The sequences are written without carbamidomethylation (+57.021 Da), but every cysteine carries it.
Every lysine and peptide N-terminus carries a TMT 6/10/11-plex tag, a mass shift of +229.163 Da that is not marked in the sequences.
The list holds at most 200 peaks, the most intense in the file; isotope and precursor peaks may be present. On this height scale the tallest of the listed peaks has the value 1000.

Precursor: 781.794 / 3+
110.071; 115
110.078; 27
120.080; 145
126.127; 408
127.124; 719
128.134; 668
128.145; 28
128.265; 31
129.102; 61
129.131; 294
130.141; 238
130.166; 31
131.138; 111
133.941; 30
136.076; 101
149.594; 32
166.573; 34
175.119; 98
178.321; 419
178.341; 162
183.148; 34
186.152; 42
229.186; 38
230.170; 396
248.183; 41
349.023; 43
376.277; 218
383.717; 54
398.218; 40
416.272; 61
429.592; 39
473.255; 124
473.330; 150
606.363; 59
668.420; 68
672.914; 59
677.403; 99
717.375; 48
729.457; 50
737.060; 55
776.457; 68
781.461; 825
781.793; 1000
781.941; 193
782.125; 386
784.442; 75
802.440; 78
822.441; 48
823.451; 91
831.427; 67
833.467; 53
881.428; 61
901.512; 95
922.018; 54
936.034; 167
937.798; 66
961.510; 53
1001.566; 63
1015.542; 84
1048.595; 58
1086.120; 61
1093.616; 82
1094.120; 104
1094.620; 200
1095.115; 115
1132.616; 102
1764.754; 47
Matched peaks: 376.277: y1; 473.330: y2; 729.457: y4; 473.255: b3; 717.375: b5; 831.427: b6; 1015.542: b8; 936.034: b13++; 781.793: precursor+++; 230.170: whole tag; 126.127: tag reporter; 127.124: tag reporter; 128.134: tag reporter; 129.131: tag reporter; 130.141: tag reporter; 131.138: tag reporter; 782.125: precursor+++ M+1
Best candidate: AGDMLNLALKEQQPK (confident)
PTMs: only the fixed ones; Cleavages seen: 7 of 14; Taxon: Homo sapiens

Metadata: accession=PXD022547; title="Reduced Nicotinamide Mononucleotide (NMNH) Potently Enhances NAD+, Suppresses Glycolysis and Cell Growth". The origin of the sample is Homo sapiens. Experimental condition: material: cultured cells. The protease used was trypsin. Which instrument and fragmentation? Orbitrap Fusion Lumos and HCD.